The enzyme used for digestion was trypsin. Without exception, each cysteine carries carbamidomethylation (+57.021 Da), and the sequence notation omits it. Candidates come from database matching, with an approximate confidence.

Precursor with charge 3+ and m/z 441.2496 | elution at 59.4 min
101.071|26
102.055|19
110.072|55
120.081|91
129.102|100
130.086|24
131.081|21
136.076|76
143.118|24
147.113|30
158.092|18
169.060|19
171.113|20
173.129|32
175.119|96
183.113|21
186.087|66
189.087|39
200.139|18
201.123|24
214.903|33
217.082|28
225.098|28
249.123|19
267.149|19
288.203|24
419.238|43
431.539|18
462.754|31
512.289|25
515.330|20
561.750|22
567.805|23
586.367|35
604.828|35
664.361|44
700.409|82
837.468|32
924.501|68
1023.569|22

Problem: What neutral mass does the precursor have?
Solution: The neutral mass is 1320.727 Da, from (m/z − 1.00728) × 3.

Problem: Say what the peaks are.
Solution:
- y1 +R, 175.119
- y2 +L, 288.203
- y4 +NL, 515.330
- y5 +A, 586.367
- y6 +N, 700.409
- y7 +H, 837.468
- y7++, 419.238
- y8 +S, 924.501
- y8++, 462.754
- y9 +V, 1023.569
- y9++, 512.289
- y11++ +GQ, 604.828
- b2 +LG, 171.113
- y1-NH3, 158.092
- y10-NH3++, 567.805
- a2, 143.118
- int(GQ), 186.087
- int(SH), 225.098
- immonium Q, 101.071
- immonium H, 110.072

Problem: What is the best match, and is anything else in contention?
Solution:
  LGQVSHNANLLR (confidence 0.99)

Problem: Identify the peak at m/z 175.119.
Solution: The m/z 175.119 peak is y1, meaning the last residue (R), charge 1+.

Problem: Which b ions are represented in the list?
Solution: b2.

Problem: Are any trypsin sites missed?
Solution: No, none.